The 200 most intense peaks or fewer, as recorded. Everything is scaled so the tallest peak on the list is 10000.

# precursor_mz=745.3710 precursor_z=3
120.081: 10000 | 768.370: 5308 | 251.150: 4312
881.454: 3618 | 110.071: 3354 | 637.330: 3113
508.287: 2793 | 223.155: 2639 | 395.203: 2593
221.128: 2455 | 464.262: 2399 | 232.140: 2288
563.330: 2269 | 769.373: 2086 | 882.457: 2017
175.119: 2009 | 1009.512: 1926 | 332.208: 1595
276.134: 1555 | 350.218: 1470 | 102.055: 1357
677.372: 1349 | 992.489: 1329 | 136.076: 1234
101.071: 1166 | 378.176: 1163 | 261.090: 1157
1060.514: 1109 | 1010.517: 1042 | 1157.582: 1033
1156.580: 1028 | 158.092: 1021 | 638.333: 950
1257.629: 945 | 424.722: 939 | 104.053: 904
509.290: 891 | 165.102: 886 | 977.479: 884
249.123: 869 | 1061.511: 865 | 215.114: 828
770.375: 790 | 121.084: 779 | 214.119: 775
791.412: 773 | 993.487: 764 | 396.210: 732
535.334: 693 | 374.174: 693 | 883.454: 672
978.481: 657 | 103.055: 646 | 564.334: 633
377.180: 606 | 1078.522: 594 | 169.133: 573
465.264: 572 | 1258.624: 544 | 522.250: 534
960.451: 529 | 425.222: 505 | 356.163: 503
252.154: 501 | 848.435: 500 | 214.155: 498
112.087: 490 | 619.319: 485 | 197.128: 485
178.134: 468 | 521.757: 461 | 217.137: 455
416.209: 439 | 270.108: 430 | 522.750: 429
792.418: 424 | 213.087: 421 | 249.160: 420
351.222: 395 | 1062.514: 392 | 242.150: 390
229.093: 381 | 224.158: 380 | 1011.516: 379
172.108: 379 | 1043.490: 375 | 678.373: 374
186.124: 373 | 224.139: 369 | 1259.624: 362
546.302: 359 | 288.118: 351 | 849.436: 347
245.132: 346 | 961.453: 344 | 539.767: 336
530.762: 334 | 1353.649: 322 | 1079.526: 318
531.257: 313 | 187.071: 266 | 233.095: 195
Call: HLVNVNNGETFQLMELYGR
Confidence: almost certain, 99%
PTMs: none | Monoisotopic mass: 2233.0950 Da | Precursor mass error: -1.7 ppm | Explained intensity: 94% | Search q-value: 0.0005 | Source protein: Alpha-2u globulin (Obp3, Q63213) | Protein positions: 123-141 | Observed mass: 2233.091 Da | Stretches of unproven order: H1-L2
Identified fragments: 175.119: y1+, 232.140: y2+, 395.203: y3+, 508.287: y4+, 637.330: y5+, 768.370: y6+, 881.454: y7+, 1009.512: y8+, 1156.580: y9+, 1257.629: y10+, 992.489: y17++, 251.150: b2+, 350.218: b3+, 464.262: b4+, 563.330: b5+, 677.372: b6+, 791.412: b7+, 848.435: b8+, 424.722: b8++, 977.479: b9+, 1078.522: b10+, 539.767: b10++, 1353.649: b12+, 158.092: y1-NH3+, 215.114: y2-NH3+, 378.176: y3-NH3+, 619.319: y5-H2O+, 332.208: b3-H2O+, 546.302: b5-NH3+, 416.209: b8-NH3++, 960.451: b9-NH3+, 1060.514: b10-H2O+, 530.762: b10-H2O++, 531.257: b10-NH3++, 223.155: a2+, 535.334: a5+, 186.124: internal VN-CO, 187.071: internal GE, 214.119: internal VN, 214.155: internal QL-CO, 217.137: internal LM-CO, 221.128: internal TF-CO, 229.093: internal NN, 233.095: internal ME-CO, 242.150: internal QL, 245.132: internal LM, 249.123: internal TF, 261.090: internal ME, 270.108: internal GET-H2O, 276.134: internal FQ, 288.118: internal GET, 356.163: internal LME-H2O, 374.174: internal LME, 377.180: internal TFQ, 101.071: immonium Q, 102.055: immonium E, 104.053: immonium M, 110.071: immonium H, 112.087: immonium R-NH3, 120.081: immonium F, 136.076: immonium Y, 121.084: immonium F isotope, 224.158: a2+ isotope, 252.154: b2+ isotope, 351.222: b3+ isotope, 396.210: y3+ isotope, 425.222: b8++ isotope, 465.264: b4+ isotope, 509.290: y4+ isotope, 564.334: b5+ isotope, 638.333: y5+ isotope, 678.373: b6+ isotope, 769.373: y6+ isotope, 770.375: y6+ 2nd isotope, 792.418: b7+ isotope, 849.436: b8+ isotope, 882.457: y7+ isotope, 883.454: y7+ 2nd isotope, 961.453: b9-NH3+ isotope, 978.481: b9+ isotope, 1010.517: y8+ isotope, 1011.516: y8+ 2nd isotope, 1061.511: b10-H2O+ isotope, 1062.514: b10-H2O+ 2nd isotope, 1079.526: b10+ isotope, 1157.582: y9+ isotope, 1258.624: y10+ isotope, 1259.624: y10+ 2nd isotope

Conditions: The biological source of the sample is Rattus norvegicus. Enzyme: trypsin.